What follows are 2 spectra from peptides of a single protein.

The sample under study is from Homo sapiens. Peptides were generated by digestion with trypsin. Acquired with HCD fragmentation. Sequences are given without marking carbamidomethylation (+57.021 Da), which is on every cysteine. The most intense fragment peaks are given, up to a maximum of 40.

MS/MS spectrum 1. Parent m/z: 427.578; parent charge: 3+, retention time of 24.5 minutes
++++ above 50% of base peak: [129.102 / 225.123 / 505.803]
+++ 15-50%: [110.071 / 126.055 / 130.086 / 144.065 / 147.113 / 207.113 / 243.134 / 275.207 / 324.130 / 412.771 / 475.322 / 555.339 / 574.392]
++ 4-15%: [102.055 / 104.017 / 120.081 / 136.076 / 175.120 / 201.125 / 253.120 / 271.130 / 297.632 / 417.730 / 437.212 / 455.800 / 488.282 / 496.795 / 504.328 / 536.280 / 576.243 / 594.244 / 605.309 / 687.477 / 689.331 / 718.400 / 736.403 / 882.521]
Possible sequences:
#1 (ac)-EVGEHLVSIKK (confidence 0.99)
Assignments: Imm-E 102.055; Imm-H 110.071; y1-H2O+ 129.102; y1-NH3+ 130.086; a1+ 144.065; y1+ 147.113; int SI 201.125; a2+ 243.134; b2-H2O+ 253.120; b2+ 271.130; y2+ 275.207; b5++ 297.632; int GEH 324.130; y7++ 412.771; int GEHL 437.212; y4+ 475.322; y9-H2O++ 496.795; y9++ 505.803; y10++ 555.339; y5+ 574.392; b5-H2O+ 576.243; b5+ 594.244; y6+ 687.477; b6-H2O+ 689.331

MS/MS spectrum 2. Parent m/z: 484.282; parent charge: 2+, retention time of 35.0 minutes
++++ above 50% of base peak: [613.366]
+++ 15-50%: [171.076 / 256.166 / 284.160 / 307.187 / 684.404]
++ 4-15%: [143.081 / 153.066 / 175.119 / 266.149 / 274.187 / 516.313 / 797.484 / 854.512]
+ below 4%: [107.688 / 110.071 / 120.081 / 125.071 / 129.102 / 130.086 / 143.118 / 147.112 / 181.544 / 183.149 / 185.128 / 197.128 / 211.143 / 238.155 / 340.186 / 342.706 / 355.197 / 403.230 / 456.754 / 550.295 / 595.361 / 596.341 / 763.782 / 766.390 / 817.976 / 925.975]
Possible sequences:
#1 (ac)-AGLAPLEVR (confidence 0.99)
Assignments: a2+ 143.081; b2-H2O+ 153.066; b2+ 171.076; y1+ 175.119; int PL-CO 183.149; int LA 185.128; int PL 211.143; a3+ 256.166; b3-H2O+ 266.149; y2+ 274.187; b3+ 284.160; y5++ 307.187; int PLE 340.186; y6++ 342.706; b4+ 355.197; y3+ 403.230; y4+ 516.313; y5-H2O+ 595.361; y5-NH3+ 596.341; y5+ 613.366; y6+ 684.404; y7+ 797.484; y8+ 854.512

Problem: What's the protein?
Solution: Filamin-B (FLNB, O75369).